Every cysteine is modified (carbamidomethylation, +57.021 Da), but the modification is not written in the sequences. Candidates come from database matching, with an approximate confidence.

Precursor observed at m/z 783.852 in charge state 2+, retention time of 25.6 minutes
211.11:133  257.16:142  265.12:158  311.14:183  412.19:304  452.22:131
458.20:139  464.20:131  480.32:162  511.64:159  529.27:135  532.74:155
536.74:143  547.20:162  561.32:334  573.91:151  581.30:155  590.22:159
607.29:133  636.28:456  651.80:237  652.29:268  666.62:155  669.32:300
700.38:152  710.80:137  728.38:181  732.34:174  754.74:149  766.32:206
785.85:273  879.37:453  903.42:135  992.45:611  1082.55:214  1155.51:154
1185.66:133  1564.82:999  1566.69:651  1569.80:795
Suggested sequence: TYFYLNEATCER
Probability correct: 99%
Mods: only the fixed ones
Bond coverage: 6 of 11
Peak labels:
211.11:133[?]  257.16:142[?]  265.12:158[b2]  311.14:183[?]  412.19:304[b3]  452.22:131[?]
458.20:139[?]  464.20:131[y3]  480.32:162[?]  511.64:159[?]  529.27:135[?]  532.74:155[?]
536.74:143[?]  547.20:162[?]  561.32:334[?]  573.91:151[?]  581.30:155[?]  590.22:159[?]
607.29:133[?]  636.28:456[y5]  651.80:237[y10++]  652.29:268[?]  666.62:155[?]  669.32:300[?]
700.38:152[?]  710.80:137[?]  728.38:181[?]  732.34:174[?]  754.74:149[?]  766.32:206[?]
785.85:273[?]  879.37:453[y7]  903.42:135[?]  992.45:611[y8]  1082.55:214[?]  1155.51:154[y9]
1185.66:133[?]  1564.82:999[?]  1566.69:651[precursor]  1569.80:795[?]

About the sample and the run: For digestion, trypsin was used. Acquisition instrument: timsTOF Pro.